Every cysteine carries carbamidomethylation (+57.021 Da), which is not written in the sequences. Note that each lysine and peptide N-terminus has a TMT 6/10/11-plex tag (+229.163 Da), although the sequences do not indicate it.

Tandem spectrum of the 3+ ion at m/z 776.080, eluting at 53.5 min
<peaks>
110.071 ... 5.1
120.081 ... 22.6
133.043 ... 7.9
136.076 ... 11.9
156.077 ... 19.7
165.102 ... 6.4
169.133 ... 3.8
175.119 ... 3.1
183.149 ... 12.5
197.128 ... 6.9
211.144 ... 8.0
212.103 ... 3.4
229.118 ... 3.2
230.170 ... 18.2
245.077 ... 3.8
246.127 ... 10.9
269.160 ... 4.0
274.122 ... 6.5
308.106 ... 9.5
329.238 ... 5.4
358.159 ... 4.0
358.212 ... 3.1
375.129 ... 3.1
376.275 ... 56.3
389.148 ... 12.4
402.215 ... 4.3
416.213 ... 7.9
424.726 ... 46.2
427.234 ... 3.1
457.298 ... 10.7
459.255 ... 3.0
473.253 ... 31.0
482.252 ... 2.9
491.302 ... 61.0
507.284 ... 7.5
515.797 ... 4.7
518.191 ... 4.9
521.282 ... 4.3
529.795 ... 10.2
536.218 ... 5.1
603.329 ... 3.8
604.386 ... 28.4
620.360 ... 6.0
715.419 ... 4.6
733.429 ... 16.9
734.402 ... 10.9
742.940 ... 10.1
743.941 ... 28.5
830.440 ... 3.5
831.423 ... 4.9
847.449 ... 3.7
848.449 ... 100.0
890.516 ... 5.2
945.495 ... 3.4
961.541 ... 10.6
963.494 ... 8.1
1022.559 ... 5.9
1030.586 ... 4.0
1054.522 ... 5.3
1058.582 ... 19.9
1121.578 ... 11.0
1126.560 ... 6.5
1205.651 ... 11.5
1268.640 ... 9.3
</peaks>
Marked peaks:
  848.449 b5
  491.302 y2
  376.275 y1
  604.386 y3
  120.081 F immonium
  1058.582 b7
  230.170 cleaved tag
  733.429 y4
  183.149 internal PL-CO
  389.148 internal CLD
  136.076 Y immonium
  1205.651 b8
  1121.578 y7
  734.402 b4
  246.127 internal CL-CO
  457.298 b2
  961.541 y6
  308.106 internal FC
  1268.640 y8
  211.144 internal PL
  133.043 C(cam) immonium
  274.122 internal CL
  620.360 b3
  329.238 b1
  536.218 internal FCLD
  518.191 internal CLDE
  831.423 b5-NH3
  715.419 y4-H2O
  1030.586 a7
  358.159 internal LDE
  245.077 internal DE
  603.329 b3-NH3
  830.440 b5-H2O
  945.495 b6
  212.103 internal NP
  229.118 internal LD
  358.212 y4-H2O 2+
ID: VQYNNPLFCLDEIDK
Confidence: strong, 90%
Alternative assignments: VQYNNPLFCDLEIDK (very weak, 10%)
The order of two neighbouring residues is in doubt.
Theoretical neutral mass: 2325.2081 Da; Cleavages seen: 13 of 14; Protein match: Lon protease (lon, A0ABX6NC79); Protein positions: 425-439; Taxon: Oceanidesulfovibrio marinus; Observed mass: 2325.218 Da; Residues whose order the peaks leave open: L10-D11

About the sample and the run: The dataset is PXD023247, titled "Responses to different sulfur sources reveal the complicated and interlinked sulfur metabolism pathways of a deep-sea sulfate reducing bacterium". In terms of species, the sample is from Oceanidesulfovibrio marinus. The sample: run type: fraction series; strain: CS1; material: cells. Proteolysis: trypsin. The instrument was Q Exactive Plus, and the fragmentation method was HCD.